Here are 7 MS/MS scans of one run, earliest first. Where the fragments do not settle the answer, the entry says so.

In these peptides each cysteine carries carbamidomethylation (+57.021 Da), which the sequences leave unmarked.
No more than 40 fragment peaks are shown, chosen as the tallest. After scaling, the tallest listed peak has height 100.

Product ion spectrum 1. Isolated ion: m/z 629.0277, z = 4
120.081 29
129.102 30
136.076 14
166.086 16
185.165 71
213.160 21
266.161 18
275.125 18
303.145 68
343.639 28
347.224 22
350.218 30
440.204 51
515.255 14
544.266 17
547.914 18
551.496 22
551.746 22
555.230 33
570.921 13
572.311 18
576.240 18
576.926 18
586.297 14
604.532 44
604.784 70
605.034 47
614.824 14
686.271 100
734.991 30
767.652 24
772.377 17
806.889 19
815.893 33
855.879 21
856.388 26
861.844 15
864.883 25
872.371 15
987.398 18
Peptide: VLHKSKS(ph)EEAHAEDSVMDHHF
Assignment confidence: 0.80
Not ruled out: VLHKS(ph)KSEEAHAEDSVMDHHF (prob. 0.05); something else (prob. 0.15)
Observed mass: 2512.082 Da
Explained peaks (top candidate): F immonium 120.081 | y1 166.086 | a2 185.165 | b2 213.160 | int(HK) 266.161 | int(HH) 275.125 | y2 303.145 | y5^2 343.639 | b6^2 347.224 | b3 350.218 | y3 440.204 | b14^3 547.914 | y4 555.230 | b15^3 576.926 | prec-H3PO4^4 604.532 | prec-H3PO4^4+i 604.784 | prec-H3PO4^4+2i 605.034 | b11-H3PO4^2 614.824 | y5 686.271 | y19^3 767.652 | b14-H3PO4^2 772.377 | b15-H3PO4^2 815.893 | b15-H2O^2 855.879 | b15-H2O^2+i 856.388 | y15-H3PO4^2 861.844 | b15^2 864.883 | y7 872.371 | y8 987.398

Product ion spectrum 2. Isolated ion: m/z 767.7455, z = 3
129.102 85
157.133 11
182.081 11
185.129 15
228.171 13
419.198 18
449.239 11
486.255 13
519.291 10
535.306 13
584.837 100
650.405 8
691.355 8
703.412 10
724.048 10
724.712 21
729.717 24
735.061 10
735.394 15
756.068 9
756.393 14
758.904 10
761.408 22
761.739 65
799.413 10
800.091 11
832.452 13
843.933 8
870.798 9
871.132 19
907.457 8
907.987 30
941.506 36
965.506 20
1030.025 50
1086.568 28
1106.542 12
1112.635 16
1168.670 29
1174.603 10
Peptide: KLEDKQRLAQEEESEAKRL as its M+1 isotope
Assignment confidence: 0.90
Calculated monoisotopic mass: 2299.2132 Da
Matched intensity: 36%
Backbone bonds with an ion: 8 of 18
Observed mass: 2300.215 Da (M+1 peak)
Explained peaks: b4 486.255 | y6 703.412 | y18^3 724.712 | prec-H2O^3 761.408 | prec-NH3^3 761.739 | b13^2 799.413 | y7 832.452 | y14^2 843.933 | b15^2 907.457 | y15^2 907.987 | y16^2 965.506 | y17^2 1030.025 | y18^2 1086.568

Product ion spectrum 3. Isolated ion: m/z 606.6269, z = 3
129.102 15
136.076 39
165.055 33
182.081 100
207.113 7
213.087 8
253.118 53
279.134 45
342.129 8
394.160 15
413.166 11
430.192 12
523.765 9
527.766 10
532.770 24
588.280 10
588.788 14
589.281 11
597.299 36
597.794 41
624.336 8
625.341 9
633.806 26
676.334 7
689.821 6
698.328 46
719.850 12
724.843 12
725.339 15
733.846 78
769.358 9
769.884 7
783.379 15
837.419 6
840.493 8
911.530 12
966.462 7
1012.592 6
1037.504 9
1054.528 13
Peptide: N(deam)GKEPSRGINPDEAVAY
Assignment confidence: 0.80
Not ruled out: something else (prob. 0.20)
Observed mass: 1816.859 Da
Explained peaks: Y immonium 136.076 | y1 182.081 | int(PD) 213.087 | y2 253.118 | int(PDE) 342.129 | b4-NH3 413.166 | b4 430.192 | b10^2 527.766 | int(PSRGIN) 625.341 | b12^2 633.806 | b13-NH3^2 689.821 | b13^2 698.328 | b14-H2O^2 724.843 | b14-NH3^2 725.339 | b14^2 733.846 | b15^2 783.379 | b10-NH3 1037.504 | b10 1054.528

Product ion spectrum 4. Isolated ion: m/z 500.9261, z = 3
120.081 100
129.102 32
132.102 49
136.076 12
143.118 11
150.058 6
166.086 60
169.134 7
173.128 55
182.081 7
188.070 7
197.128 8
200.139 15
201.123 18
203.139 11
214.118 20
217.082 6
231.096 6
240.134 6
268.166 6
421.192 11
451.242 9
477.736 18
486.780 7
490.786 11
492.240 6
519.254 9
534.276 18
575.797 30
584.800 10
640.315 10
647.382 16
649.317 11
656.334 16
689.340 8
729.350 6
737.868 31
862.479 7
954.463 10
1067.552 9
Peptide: STEHRTELLTEAL as its M+1 isotope
Assignment confidence: 0.90
Calculated monoisotopic mass: 1498.7627 Da
Matched intensity: 27%
Backbone bonds with an ion: 6 of 12
Observed mass: 1499.756 Da (M+1 peak)
Explained peaks: y1 132.102 | y2 203.139 | b7^2 421.192 | b8^2 477.736 | b9^2 534.276 | b10-H2O^2 575.797 | b10^2 584.800 | b11-H2O^2 640.315 | b11^2 649.317 | b8 954.463 | b9 1067.552

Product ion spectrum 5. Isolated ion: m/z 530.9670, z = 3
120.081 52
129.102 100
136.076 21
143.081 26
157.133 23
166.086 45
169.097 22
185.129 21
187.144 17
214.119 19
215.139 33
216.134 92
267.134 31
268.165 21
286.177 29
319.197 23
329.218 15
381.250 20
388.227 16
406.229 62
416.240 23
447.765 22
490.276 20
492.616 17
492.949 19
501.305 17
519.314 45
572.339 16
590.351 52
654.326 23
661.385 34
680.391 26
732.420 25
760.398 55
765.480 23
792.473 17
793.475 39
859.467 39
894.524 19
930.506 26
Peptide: AKDFLAGGVAAAISKTA
Assignment confidence: 0.90
Calculated monoisotopic mass: 1589.8777 Da
Matched intensity: 39%
Backbone bonds with an ion: 7 of 16
Observed mass: 1589.879 Da
Explained peaks: F immonium 120.081 | int(GGV) 214.119 | y3 319.197 | int(ISK) 329.218 | y4 406.229 | y5-H2O 501.305 | y5 519.314 | y6-H2O 572.339 | y6 590.351 | y7 661.385 | y8 732.420 | b8 760.398 | b9 859.467 | b10 930.506

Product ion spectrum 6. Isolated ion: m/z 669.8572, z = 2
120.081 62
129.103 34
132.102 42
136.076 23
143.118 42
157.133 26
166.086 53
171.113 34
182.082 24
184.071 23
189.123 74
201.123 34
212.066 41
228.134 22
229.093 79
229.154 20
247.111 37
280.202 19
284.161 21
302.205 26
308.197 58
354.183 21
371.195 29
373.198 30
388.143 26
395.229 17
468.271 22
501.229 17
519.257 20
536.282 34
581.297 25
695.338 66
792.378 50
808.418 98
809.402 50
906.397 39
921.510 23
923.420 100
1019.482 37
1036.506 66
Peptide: NNPPISGENLIGL as its M+1 isotope
Assignment confidence: 0.99
Calculated monoisotopic mass: 1336.6987 Da
Matched intensity: 46%
Backbone bonds with an ion: 6 of 12
Observed mass: 1337.700 Da (M+1 peak)
Explained peaks: y1 132.102 | y2-H2O 171.113 | y2 189.123 | b2-NH3 212.066 | b2 229.093 | y3 302.205 | int(PPI) 308.197 | int(SGEN) 388.143 | int(PPIS) 395.229 | b5-NH3 519.257 | b5 536.282 | int(PPISGE) 581.297 | b9-NH3 906.397 | b9 923.420 | b10-NH3 1019.482 | b10 1036.506

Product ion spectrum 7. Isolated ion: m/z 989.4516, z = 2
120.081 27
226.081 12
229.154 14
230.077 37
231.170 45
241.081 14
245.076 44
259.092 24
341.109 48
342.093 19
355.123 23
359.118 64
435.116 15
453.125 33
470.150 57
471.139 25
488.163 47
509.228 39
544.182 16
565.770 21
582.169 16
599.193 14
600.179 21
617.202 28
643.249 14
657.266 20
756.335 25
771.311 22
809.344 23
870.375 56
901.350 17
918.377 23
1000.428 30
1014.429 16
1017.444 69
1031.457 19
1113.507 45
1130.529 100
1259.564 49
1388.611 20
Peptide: VPNDGCLNFIEENDEVL as its M+1 isotope
Assignment confidence: 0.98
Calculated monoisotopic mass: 1975.8833 Da
Matched intensity: 51%
Backbone bonds with an ion: 8 of 16
Observed mass: 1976.889 Da (M+1 peak)
Explained peaks: F immonium 120.081 | y2 231.170 | int(END-H2O) 341.109 | int(END) 359.118 | int(EEND) 488.163 | int(PNDGC) 544.182 | b6 643.249 | int(PNDGCL) 657.266 | b7 756.335 | b8 870.375 | b9 1017.444 | b10-NH3 1113.507 | b10 1130.529 | b11 1259.564 | b12 1388.611

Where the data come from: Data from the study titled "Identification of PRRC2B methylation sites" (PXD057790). Species sampled: Homo sapiens. Sample conditions: strain: HEK 293T; extract: chymotrypsin digest. The peptides come from proteins digested with chymotrypsin. Instrument = Q Exactive; fragmentation = HCD.